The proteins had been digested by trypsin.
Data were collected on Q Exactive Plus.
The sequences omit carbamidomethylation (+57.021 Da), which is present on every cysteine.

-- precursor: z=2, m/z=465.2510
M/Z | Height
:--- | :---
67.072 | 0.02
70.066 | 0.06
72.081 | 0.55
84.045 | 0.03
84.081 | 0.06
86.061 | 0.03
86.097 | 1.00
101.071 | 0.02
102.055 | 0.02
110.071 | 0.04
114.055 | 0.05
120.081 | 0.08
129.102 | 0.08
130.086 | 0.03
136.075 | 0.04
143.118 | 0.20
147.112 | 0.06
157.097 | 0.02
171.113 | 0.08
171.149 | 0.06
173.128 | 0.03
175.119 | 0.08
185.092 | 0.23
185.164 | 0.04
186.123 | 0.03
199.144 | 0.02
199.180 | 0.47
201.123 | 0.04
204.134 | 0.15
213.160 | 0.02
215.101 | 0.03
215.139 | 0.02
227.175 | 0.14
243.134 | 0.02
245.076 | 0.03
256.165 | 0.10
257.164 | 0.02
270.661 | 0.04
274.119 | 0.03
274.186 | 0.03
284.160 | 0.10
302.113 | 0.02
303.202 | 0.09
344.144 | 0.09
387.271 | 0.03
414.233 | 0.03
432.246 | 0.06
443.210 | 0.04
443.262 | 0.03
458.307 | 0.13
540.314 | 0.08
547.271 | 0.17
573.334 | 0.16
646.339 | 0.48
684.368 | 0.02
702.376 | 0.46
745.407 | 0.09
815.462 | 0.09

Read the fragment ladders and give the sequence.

The neutral mass of the precursor (m/z 465.2510, 2+) is 928.487 Da.

y series, read from the C-terminus, beginning at water plus a proton (19.018):
y1 147.112: +128.094 = K
y2 204.134: +57.022 = G
y3 303.202: +99.068 = V
y4 432.246: +129.044 = E
y5 547.271: +115.025 = D
y6 646.339: +99.068 = V
y7 745.407: +99.068 = V
MH+ minus the last y ion: 184.09 = tentatively P + S, order unknown

For the b series, read from the N-terminus and start from a proton (1.007):
b1 114.055: +113.048 = A with the terminal +42.01
b2 185.092: +71.037 = A
b3 284.160: +99.068 = V

Match: (+42.01)-AAVVDEVGK, calculated mass 928.487 Da.

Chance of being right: 0.99
Peak identities:
imm. V: 72.081
y6: 646.339
b2: 185.092
y5: 547.271
y2: 204.134
a3: 256.165
b3: 284.160
internal-VDE: 344.144
y3: 303.202
y7: 745.407
y1-H2O: 129.102
imm. K-NH3: 84.081
y1: 147.112
y4: 432.246
b1: 114.055
internal-VVDE: 443.210
a1: 86.061
y1-NH3: 130.086
y4-H2O: 414.233
imm. E-H2O: 84.045
y2-H2O: 186.123
a2: 157.097
imm. E: 102.055